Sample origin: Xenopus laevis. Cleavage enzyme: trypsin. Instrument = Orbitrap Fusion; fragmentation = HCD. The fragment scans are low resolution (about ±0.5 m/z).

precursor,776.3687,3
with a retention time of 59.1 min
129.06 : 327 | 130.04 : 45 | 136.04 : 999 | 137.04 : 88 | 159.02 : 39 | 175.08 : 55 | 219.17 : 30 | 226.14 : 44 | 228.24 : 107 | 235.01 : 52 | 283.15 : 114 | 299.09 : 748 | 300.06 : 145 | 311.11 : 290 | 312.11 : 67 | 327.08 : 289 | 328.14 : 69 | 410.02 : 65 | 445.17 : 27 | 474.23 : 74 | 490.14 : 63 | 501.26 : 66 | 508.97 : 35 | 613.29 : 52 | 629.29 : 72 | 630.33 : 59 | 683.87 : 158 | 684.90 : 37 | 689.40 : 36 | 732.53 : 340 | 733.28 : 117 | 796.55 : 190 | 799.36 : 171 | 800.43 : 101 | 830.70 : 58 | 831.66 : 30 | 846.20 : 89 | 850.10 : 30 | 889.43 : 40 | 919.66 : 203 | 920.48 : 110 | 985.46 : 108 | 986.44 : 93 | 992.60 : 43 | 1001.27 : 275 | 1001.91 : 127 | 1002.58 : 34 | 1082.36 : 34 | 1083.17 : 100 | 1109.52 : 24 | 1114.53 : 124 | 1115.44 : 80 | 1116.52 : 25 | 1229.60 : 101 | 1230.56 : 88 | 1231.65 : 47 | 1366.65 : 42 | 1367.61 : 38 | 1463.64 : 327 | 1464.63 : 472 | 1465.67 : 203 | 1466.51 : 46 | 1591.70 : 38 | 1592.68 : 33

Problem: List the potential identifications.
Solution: YYYFVKPHDEWGLQYYR
Confidence: 0.99

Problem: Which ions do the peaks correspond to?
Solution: 136.04 [Imm-Y]; 159.02 [Imm-W]; 175.08 [y1]; 299.09 [a2]; 327.08 [b2]; 490.14 [b3]; 501.26 [y3]; 613.29 [y14+++]; 629.29 [y4]; 683.87 [y10++]; 732.53 [y11++]; 796.55 [y12++]; 799.36 [y6]; 800.43 [y6 isotope]; 846.20 [y13++]; 850.10 [b13++]; 919.66 [y14++]; 985.46 [y7]; 1001.27 [y15++]; 1082.36 [y16++]; 1114.53 [y8]; 1115.44 [y8 isotope]; 1229.60 [y9]; 1230.56 [y9 isotope]; 1366.65 [y10]; 1367.61 [y10 isotope]; 1463.64 [y11]; 1591.70 [y12]; 1592.68 [y12 isotope]

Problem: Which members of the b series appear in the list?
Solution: b2, b3 and b13.